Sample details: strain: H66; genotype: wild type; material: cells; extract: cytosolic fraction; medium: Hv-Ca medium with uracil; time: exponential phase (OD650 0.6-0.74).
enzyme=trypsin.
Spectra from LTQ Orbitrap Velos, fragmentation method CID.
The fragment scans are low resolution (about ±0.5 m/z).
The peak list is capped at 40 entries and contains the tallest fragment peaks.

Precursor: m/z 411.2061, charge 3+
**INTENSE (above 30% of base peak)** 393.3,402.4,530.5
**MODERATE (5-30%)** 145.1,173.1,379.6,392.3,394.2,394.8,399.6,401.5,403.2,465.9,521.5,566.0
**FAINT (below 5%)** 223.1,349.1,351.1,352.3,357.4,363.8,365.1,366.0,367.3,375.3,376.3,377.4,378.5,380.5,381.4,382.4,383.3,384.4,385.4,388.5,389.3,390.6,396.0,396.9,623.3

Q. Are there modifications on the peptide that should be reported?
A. Nope.

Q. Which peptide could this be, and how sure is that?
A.
#1 TAEGDGGEALRR: secure, 99%

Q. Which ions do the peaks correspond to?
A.
  145.1 a2
  173.1 b2
  394.8 b9 2+
  465.9 y9 2+
  530.5 y10 2+
  566.0 y11 2+

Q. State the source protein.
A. DNA repair and recombination protein RadB (radB, A0A6C0UUY7), residues 128 to 139.

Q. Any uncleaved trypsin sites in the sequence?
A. 1, located after R11.

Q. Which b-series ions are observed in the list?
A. b2 and b9.

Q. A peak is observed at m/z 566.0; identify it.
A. Peak m/z 566.0 -> y11 2+: the last 11 residues (AEGDGGEALRR), charge 2+.